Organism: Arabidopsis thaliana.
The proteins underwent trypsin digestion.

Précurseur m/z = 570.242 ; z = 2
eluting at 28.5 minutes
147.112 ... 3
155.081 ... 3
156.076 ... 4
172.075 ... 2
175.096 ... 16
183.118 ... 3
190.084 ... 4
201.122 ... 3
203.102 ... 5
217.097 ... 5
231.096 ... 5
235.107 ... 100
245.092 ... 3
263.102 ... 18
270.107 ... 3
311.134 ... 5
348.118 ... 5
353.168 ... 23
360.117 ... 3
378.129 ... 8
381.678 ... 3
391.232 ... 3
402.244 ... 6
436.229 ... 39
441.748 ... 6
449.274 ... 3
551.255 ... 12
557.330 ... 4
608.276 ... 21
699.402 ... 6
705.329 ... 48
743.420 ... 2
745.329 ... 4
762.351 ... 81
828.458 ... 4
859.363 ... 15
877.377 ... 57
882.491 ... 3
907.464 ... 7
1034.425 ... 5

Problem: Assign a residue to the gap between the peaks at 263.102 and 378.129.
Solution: It works out to 115.027, which fits aspartate (D) (residue mass 115.027).

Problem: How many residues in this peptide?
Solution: 11 residues.

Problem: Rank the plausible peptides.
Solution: DFDGPGDGGFR (high)

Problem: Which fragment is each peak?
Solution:
m/z 436.229: y4
m/z 551.255: y5
m/z 608.276: y6
m/z 705.329: y7
m/z 353.168: y7²⁺
m/z 762.351: y8
m/z 381.678: y8²⁺
m/z 877.377: y9
m/z 263.102: b2
m/z 378.129: b3
m/z 745.329: y8-NH3
m/z 859.363: y9-H2O
m/z 245.092: b2-H2O
m/z 360.117: b3-H2O
m/z 235.107: a2
m/z 155.081: internal GP
m/z 270.107: internal DGP

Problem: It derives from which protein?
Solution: Flowering time control protein FCA (C24_LOCUS18204, A0A5S9XUY3), residues 115 to 125; the same sequence is also encoded elsewhere (other genes: 1).

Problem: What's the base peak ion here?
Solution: m/z: 235.107 | Ion: a2 | Description: the first 2 residues (DF), charge 1+, minus CO

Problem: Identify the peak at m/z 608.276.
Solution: m/z 608.276 represents y6, namely the last 6 residues (GDGGFR), charge 1+.

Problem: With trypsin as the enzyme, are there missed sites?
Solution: No, none.